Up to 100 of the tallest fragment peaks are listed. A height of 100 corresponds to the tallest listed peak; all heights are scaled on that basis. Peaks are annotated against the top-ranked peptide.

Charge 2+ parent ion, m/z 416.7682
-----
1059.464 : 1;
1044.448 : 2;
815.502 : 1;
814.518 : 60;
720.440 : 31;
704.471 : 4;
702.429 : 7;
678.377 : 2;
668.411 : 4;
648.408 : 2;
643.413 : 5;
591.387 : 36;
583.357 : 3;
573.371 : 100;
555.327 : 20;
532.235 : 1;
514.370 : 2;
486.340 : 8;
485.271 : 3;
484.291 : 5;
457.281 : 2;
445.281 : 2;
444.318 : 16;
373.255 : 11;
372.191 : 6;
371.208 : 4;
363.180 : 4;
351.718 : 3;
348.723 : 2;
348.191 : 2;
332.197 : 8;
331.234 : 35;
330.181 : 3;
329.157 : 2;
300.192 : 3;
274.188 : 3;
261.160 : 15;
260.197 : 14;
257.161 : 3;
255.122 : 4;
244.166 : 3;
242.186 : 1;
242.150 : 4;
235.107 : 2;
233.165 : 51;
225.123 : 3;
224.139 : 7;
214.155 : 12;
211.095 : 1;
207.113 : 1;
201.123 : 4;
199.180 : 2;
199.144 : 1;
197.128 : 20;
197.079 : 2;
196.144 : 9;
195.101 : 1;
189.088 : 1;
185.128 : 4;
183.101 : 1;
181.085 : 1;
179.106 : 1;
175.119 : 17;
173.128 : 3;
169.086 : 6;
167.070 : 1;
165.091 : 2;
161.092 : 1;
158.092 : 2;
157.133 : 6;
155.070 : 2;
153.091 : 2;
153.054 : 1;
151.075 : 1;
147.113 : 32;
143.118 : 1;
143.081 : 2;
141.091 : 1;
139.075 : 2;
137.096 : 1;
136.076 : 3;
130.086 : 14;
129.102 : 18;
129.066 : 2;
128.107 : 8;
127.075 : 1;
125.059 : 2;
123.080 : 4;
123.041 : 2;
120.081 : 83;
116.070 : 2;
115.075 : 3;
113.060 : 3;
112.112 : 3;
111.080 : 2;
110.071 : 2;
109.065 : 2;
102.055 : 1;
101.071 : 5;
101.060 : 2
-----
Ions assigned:
- 147.113: y1
- 260.197: y2
- 331.234: y3
- 444.318: y4
- 591.387: y5
- 704.471: y6
- 242.150: b2
- 129.102: y1-H2O
- 130.086: y1-NH3
- 242.186: y2-H2O
- 224.139: b2-H2O
- 225.123: b2-NH3
- 371.208: b3-H2O
- 372.191: b3-NH3
- 484.291: b4-H2O
- 485.271: b4-NH3
- 555.327: b5-H2O
- 668.411: b6-H2O
- 101.071: a1
- 214.155: a2
- 332.197: internal FIA
- 445.281: internal LFIA
- 120.081: imm. F
Potential peptides:
  QLFIALK: 99%
Modifications: none
Formula: C41H69N9O9
Calculated monoisotopic mass: 831.5218 Da
Precursor error: +0.0 ppm
Share of listed intensity explained: 41%
Cleavages seen: 6 of 6
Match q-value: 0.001
Observed mass: 831.522 Da
Residues whose order the peaks leave open: none

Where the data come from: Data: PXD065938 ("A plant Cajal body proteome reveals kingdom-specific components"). organism=Nicotiana benthamiana. The sample: material: leaf nuclear fractions and isolated Cajal bodies; extract: fluorescence-activated sorted nuclei and particles, crosslink reversed; method: label-free, Orbitrap Exploris 480, top20 HCD; pooled peak list. Protease for the digest: trypsin. The peak lists were processed by MaxQuant, which moves fragments of known charge to their 1+ m/z.